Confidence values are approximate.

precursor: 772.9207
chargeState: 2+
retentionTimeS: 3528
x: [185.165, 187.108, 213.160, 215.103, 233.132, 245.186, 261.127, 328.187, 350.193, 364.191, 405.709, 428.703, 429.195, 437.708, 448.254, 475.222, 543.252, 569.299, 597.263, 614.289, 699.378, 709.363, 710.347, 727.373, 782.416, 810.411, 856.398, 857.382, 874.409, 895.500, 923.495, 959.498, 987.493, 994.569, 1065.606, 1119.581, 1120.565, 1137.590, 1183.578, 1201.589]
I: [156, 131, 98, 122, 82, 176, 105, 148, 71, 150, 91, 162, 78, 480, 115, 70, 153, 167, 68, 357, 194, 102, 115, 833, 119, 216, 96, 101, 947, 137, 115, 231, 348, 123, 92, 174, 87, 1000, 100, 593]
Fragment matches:
245.186 y2 +LL
543.252 b4
614.289 b5 +A
727.373 b6 +L
364.191 b6++
874.409 b7 +M(ox)
437.708 b7++
987.493 b8 +L
1201.589 b10 +VD
597.263 b5-NH3
709.363 b6-H2O
710.347 b6-NH3
810.411 b7-CH4SO
856.398 b7-H2O
857.382 b7-NH3
428.703 b7-H2O++
429.195 b7-NH3++
923.495 b8-CH4SO
1137.590 b10-CH4SO
1183.578 b10-H2O
699.378 a6
959.498 a8
185.165 internal LV-CO
187.108 internal VD-CO
213.160 internal LV
215.103 internal VD
233.132 internal LM(ox)-CO
261.127 internal LM(ox)
328.187 internal LVD
475.222 internal M(ox)LVD
Assignment: QREEALM(ox)LVDVLL
Estimated probability: 0.99
Modifications: oxidation on M7; Elemental formula: C67H117N17O22S; Calculated mass: 1543.8280 Da; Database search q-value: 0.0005; Cleavage: one end was not made by the enzyme

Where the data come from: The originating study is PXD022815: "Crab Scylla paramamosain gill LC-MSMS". The sample analysed here came from Scylla paramamosain. Proteins were proteolysed with trypsin. The spectra come from Orbitrap Fusion Lumos, and fragmentation was by HCD.